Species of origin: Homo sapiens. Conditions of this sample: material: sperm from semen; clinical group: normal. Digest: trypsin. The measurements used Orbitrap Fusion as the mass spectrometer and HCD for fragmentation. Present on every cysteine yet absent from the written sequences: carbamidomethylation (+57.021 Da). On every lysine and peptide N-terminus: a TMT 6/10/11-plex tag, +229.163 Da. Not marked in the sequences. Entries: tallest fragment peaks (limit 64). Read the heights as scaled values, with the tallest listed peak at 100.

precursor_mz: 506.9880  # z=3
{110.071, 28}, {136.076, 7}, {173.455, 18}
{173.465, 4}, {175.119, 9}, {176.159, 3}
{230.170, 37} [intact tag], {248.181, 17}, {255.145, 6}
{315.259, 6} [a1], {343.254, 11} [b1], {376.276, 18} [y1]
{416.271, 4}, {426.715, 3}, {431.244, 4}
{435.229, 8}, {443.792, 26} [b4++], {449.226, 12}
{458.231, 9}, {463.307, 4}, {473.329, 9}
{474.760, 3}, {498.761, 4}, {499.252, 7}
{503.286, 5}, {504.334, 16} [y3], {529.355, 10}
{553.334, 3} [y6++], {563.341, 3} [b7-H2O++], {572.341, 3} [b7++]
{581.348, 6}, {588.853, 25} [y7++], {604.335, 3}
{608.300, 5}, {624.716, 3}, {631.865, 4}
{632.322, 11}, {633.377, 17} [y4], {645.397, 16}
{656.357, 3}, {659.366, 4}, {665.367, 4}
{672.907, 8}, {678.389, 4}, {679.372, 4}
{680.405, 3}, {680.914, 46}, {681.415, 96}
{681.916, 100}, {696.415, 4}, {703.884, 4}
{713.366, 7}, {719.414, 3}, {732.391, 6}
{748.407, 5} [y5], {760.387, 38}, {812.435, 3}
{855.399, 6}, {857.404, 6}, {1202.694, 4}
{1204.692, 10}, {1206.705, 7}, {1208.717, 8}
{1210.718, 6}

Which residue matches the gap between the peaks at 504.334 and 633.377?
They sit 129.043 apart, and that matches glutamate (E) (residue mass 129.043).

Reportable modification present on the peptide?
None.

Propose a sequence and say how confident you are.
* IAKDEGAK [firm]

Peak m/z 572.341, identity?
Identity of m/z 572.341: b7++ - the first 7 residues (IAKDEGA), charge 2+.